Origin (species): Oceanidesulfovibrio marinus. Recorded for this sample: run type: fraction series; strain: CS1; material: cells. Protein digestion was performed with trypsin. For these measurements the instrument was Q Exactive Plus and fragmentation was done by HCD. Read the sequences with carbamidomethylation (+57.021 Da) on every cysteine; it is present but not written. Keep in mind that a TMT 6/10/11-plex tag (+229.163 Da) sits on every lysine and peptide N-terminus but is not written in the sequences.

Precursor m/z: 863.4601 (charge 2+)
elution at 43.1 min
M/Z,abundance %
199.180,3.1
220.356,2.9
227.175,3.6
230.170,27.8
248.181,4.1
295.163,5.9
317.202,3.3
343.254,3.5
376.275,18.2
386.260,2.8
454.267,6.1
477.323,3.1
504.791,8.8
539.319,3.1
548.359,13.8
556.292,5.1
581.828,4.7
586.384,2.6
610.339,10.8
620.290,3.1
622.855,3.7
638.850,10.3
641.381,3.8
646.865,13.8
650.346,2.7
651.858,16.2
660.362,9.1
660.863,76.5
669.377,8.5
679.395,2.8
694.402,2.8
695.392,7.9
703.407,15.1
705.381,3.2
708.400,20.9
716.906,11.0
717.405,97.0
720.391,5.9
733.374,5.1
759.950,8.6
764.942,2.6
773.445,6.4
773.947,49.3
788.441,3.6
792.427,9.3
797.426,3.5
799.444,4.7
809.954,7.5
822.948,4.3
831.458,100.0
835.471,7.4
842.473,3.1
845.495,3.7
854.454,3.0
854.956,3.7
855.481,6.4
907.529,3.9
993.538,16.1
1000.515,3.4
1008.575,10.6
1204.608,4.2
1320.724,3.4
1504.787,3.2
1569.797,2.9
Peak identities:
376.275: y1 +K
650.346: y3 +NC
993.538: y6 +PVF
620.290: b3 +M[+15.9949]EN
733.374: b4 +I
556.292: b3-CH4SO
669.377: b4-CH4SO
705.381: a4
831.458: parent-CH4SO(2+)
854.454: parent-H2O(2+)
230.170: tag ion
854.956: parent-H2O(2+) M+1
Best candidate: M[+15.9949]ENIPVFNCK
Posterior probability: 90%
Modified residues: oxidation on M1
Chemical formula: C70[13C]8H126N16[15N]2O21S2
Calculated mass: 1724.8995 Da
Precursor mass error: +3.5 ppm
Organism: Oceanidesulfovibrio marinus
Stretches of unproven order: M1-N3, P5-F7, N8-C9